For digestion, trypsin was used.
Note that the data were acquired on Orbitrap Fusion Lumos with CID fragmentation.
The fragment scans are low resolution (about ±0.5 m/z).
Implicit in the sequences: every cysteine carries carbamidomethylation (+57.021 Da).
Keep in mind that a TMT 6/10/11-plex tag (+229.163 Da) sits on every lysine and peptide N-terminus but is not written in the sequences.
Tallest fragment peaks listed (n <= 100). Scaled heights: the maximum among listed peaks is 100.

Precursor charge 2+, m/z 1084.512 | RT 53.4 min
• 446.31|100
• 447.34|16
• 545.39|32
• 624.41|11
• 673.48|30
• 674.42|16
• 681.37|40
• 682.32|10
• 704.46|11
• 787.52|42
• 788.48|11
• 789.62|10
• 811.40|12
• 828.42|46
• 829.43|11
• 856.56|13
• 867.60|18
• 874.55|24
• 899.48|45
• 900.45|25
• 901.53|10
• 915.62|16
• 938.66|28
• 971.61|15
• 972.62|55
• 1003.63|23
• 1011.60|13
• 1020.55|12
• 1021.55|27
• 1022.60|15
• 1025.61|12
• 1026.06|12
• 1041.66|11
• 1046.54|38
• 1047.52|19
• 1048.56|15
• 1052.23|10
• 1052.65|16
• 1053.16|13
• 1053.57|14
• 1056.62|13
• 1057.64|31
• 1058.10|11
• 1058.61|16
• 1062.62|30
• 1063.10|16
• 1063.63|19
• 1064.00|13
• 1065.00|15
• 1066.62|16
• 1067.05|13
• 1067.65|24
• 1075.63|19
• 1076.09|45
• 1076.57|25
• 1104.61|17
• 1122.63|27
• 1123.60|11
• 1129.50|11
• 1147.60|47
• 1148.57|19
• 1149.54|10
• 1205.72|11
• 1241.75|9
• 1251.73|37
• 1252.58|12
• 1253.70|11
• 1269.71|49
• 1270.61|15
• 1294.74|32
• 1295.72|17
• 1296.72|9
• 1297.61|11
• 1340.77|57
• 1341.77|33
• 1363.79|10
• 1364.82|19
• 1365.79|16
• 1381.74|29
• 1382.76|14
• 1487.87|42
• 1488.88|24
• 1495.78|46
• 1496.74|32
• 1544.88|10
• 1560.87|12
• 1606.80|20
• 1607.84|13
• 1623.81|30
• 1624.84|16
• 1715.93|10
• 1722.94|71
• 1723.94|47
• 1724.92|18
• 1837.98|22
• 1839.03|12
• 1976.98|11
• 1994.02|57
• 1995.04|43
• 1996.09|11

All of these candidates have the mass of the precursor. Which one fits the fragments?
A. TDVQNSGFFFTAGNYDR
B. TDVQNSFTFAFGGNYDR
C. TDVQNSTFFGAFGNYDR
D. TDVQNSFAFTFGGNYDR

B (TDVQNSFTFAFGGNYDR).

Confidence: confident, 99%
Fragment annotation: b2 at 446.31 | b2 isotope at 447.34 | b3 at 545.39 | y5 at 624.41 | b4 at 673.48 | b4 isotope at 674.42 | y6 at 681.37 | y6 isotope at 682.32 | b5 at 787.52 | b5 isotope at 788.48 | y7-NH3 at 811.40 | y7 at 828.42 | y7 isotope at 829.43 | b6-H2O at 856.56 | b6 at 874.55 | y8 at 899.48 | y8 isotope at 900.45 | b7-H2O at 1003.63 | b7 at 1021.55 | b7 isotope at 1022.60 | y9 at 1046.54 | y9 isotope at 1047.52 | precursor-H2O^2 at 1075.63 | b8-H2O at 1104.61 | b8 at 1122.63 | b8 isotope at 1123.60 | y10 at 1147.60 | y10 isotope at 1148.57 | a9 at 1241.75 | b9-H2O at 1251.73 | b9-H2O isotope at 1252.58 | b9 at 1269.71 | b9 isotope at 1270.61 | y11 at 1294.74 | y11 isotope at 1295.72 | b10 at 1340.77 | b10 isotope at 1341.77 | y12 at 1381.74 | y12 isotope at 1382.76 | b11 at 1487.87 | b11 isotope at 1488.88 | y13 at 1495.78 | y13 isotope at 1496.74 | b12 at 1544.88 | y14-NH3 at 1606.80 | y14-NH3 isotope at 1607.84 | y14 at 1623.81 | y14 isotope at 1624.84 | b14 at 1715.93 | y15 at 1722.94 | y15 isotope at 1723.94 | y16 at 1837.98 | y16 isotope at 1839.03 | b16-NH3 at 1976.98 | b16 at 1994.02 | b16 isotope at 1995.04